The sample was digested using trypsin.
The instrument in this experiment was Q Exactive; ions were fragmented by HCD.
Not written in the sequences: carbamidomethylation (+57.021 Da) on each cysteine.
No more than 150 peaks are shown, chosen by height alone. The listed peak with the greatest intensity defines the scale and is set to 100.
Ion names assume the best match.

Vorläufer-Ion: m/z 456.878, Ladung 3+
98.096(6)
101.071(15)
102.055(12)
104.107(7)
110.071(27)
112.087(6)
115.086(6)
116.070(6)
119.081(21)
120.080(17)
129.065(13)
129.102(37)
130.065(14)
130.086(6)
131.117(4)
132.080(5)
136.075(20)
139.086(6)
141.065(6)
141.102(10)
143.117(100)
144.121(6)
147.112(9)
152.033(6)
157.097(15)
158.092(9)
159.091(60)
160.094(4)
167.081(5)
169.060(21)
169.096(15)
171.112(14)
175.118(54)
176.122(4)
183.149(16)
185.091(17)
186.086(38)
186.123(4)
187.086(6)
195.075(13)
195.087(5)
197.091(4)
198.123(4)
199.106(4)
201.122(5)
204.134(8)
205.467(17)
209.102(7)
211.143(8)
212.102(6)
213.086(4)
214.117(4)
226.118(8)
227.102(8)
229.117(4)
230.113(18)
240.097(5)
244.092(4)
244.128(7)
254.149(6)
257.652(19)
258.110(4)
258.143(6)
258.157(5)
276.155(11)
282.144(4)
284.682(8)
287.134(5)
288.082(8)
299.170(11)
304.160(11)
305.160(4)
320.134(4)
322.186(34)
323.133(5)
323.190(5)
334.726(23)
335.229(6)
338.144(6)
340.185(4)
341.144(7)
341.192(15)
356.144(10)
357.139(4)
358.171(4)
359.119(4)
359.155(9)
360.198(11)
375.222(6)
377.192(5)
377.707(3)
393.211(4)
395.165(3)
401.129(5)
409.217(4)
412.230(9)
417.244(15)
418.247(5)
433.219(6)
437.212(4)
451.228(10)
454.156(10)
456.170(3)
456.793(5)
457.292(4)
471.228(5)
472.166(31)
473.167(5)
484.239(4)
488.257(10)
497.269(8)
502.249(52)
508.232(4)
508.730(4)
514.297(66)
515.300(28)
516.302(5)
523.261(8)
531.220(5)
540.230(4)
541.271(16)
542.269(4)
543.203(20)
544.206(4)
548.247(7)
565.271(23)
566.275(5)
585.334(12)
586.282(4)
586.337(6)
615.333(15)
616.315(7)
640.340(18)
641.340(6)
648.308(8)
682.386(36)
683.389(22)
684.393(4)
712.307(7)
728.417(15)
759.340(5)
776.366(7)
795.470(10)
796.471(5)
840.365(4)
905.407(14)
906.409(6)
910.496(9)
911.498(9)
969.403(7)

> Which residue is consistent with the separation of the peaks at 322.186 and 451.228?
Subtraction gives 129.042, which matches the residue mass of glutamate (E) (129.043).

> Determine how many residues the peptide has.
11 amino acid residues.

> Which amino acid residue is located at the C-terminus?
That is arginine (R).

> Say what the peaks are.
175.118 -> y1+ | 322.186 -> y2+ | 451.228 -> y3+ | 226.118 -> y3++ | 565.271 -> y4+ | 712.307 -> y5+ | 840.365 -> y6+ | 969.403 -> y7+ | 171.112 -> b2+ | 158.092 -> y1-NH3+ | 433.219 -> y3-H2O+ | 548.247 -> y4-NH3+ | 648.308 -> y5-CH4SO+ | 776.366 -> y6-CH4SO+ | 905.407 -> y7-CH4SO+ | 540.230 -> y8-H2O++ | 254.149 -> b3-H2O+ | 143.117 -> a2+ | 341.144 -> internal-TQE-H2O | 359.155 -> internal-TQE | 101.071 -> imm. Q | 102.055 -> imm. E | 112.087 -> imm. R-NH3 | 120.080 -> imm. F | 144.121 -> a2+ isotope | 176.122 -> y1+ isotope | 323.190 -> y2+ isotope | 566.275 -> y4+ isotope | 906.409 -> y7-CH4SO+ isotope

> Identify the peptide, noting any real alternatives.
#1 GITQEQM(+15.99)NEFR 99%
Likely interfering peptide: VNNKDLPAPIER (3+, m/z 455.92): 214.117 -> b2+ | 304.160 -> y2+ | 417.244 -> y3+ | 514.297 -> y4+ | 585.334 -> y5+ | 682.386 -> y6+ | 795.470 -> y7+ | 910.496 -> y8+